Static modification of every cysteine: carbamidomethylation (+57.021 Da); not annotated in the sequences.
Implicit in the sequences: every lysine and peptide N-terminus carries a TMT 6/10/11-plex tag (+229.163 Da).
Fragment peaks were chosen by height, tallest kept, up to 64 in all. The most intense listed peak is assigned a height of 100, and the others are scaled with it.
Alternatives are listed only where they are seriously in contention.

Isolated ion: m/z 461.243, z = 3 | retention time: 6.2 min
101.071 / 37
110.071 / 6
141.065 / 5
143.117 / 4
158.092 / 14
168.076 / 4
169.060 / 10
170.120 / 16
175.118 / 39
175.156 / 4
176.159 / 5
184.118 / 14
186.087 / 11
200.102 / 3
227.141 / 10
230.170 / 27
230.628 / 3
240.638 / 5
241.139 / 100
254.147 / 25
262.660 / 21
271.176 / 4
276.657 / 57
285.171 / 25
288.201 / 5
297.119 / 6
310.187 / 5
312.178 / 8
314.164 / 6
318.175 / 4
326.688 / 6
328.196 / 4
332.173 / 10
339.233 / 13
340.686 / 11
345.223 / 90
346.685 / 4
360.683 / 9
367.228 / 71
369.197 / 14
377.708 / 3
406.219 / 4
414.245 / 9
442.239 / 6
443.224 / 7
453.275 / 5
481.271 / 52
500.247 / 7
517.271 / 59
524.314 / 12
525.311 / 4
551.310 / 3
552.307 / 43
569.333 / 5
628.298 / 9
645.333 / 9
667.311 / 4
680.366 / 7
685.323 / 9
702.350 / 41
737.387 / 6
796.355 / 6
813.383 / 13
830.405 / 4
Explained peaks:
175.118 → y1 +R
288.201 → y2 +L
345.223 → y3 +G
230.628 → y4^2+ +N[+0.9840]
517.271 → y5 +G
645.333 → y6 +Q
702.350 → y7 +G
830.405 → y8 +Q
367.228 → b1 +H
184.118 → b1^2+
481.271 → b2 +N
241.139 → b2^2+
552.307 → b3 +A
276.657 → b3^2+
680.366 → b4 +Q
340.686 → b4^2+
737.387 → b5 +G
369.197 → b5^2+
158.092 → y1-NH3
271.176 → y2-NH3
328.196 → y3-NH3
442.239 → y4-H2O
443.224 → y4-NH3
500.247 → y5-NH3
628.298 → y6-NH3
685.323 → y7-NH3
813.383 → y8-NH3
332.173 → b4-NH3^2+
360.683 → b5-NH3^2+
339.233 → a1
453.275 → a2
524.314 → a3
186.087 → int NA
200.102 → int AQ
101.071 → imm Q
110.071 → imm H
230.170 → tag ion
Proposed sequence: HNAQGQGN[+0.9840]GLR [almost certain]
Modified residues: deamidation on N8 | Chemical formula: C53[13C]4H93N20[15N]O19 | Intensity explained: 80% | Backbone bonds with an ion: 10 of 10 | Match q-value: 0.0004 | Protein's organism: Gallus gallus

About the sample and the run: The sample was obtained from Gallus gallus. Sample conditions: strain: specific-pathogen-free chicken; material: bursa of Fabricius; fraction: 5. Digestion enzyme: trypsin. Peptides were fragmented with HCD and the spectra were recorded on Q Exactive Plus.